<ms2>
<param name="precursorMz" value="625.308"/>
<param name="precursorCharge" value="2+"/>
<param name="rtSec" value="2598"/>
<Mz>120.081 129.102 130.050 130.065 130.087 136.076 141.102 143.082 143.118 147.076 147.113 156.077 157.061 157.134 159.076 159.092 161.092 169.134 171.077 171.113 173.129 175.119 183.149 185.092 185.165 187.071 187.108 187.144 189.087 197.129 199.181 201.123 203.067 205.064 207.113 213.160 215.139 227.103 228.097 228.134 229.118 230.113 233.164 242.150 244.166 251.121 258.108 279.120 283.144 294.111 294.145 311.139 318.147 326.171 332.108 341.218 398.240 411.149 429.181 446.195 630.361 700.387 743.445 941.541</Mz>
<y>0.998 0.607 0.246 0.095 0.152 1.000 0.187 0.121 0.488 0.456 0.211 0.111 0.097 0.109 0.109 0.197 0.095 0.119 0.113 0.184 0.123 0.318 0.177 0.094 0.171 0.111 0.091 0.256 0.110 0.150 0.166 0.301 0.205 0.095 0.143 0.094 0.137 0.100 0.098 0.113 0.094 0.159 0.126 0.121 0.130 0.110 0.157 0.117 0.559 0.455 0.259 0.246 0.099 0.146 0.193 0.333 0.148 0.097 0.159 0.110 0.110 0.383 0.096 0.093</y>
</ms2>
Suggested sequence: STGEALVQGLM(ox)GA 0.45
Neutral mass: 1248.601 Da
Interpreted peaks:
| m/z | ion |
|---|---|
| 147.076 | y2 |
| 294.111 | y3 |
| 230.113 | y3-CH4SO |
| 171.077 | b2-H2O |
| 446.195 | b5 |
| 189.087 | b2 |
| 228.097 | b3-H2O |
| 161.092 | a2 |

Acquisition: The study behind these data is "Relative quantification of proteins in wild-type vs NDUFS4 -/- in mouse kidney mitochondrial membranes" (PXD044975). Organism of origin: Mus musculus. The sample: material: kidney mitochondrial membranes; genotype: wild type; health: healthy; time: age 4-5 weeks. Proteins were cut into peptides with trypsin. Acquisition: HCD on Q Exactive HF.